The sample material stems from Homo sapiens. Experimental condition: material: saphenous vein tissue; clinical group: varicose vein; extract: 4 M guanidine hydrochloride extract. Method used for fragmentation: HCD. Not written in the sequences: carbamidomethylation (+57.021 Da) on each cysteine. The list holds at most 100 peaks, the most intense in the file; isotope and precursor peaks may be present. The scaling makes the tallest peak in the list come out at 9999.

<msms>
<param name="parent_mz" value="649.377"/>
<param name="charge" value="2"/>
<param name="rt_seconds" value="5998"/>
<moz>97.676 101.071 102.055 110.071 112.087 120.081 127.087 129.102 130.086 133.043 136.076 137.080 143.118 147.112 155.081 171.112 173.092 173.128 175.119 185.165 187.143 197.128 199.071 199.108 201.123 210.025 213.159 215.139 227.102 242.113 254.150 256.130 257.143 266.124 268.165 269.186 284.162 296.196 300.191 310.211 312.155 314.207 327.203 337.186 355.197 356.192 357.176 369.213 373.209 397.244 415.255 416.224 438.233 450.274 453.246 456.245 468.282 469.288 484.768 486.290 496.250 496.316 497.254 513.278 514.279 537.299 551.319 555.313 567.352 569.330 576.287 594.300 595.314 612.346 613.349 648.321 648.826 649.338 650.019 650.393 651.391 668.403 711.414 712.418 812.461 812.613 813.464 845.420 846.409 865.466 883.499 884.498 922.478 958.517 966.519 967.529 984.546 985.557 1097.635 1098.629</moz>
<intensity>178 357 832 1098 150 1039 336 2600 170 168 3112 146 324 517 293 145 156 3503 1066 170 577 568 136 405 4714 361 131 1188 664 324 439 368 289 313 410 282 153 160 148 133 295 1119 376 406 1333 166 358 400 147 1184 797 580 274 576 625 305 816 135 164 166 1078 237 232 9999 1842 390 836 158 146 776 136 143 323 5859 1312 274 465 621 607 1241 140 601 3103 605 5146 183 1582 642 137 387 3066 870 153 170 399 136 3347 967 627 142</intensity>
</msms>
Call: SLLTATVVPPSGR [99%]
Elemental formula: C57H100N16O18; Calculated mass: 1296.7402 Da; Backbone bonds with an ion: 9 of 12; From protein: Filamin-A (FLNA, P21333); Position in protein: 1981-1993; Species: Homo sapiens; Order taken from the database: S1-L2, P10-G12
Peaks accounted for:
imm(R-NH3): 112.09
int(TA-H2O): 155.08
int(TA): 173.09
a2: 173.13
y1: 175.12
int(LT-CO): 187.14
int(VP): 197.13
b2: 201.12
int(LT): 215.14
int(PSG): 242.11
b3-H2O: 296.20
int(TVV): 300.19
b3: 314.21
int(TATV): 373.21
b4-H2O: 397.24
b4: 415.26
y4: 416.22
b5-H2O: 468.28
b5-H2O iso1: 469.29
b5: 486.29
y5-NH3: 496.25
y5-NH3 iso1: 497.25
y5: 513.28
y5 iso1: 514.28
b6-H2O: 569.33
y6-NH3: 595.31
y6: 612.35
y6 iso1: 613.35
b7-H2O: 668.40
y7: 711.41
y7 iso1: 712.42
y8: 812.46
y8 iso1: 813.46
y9: 883.50
y9 iso1: 884.50
y10: 984.55
y10 iso1: 985.56
y11: 1097.64
y11 iso1: 1098.63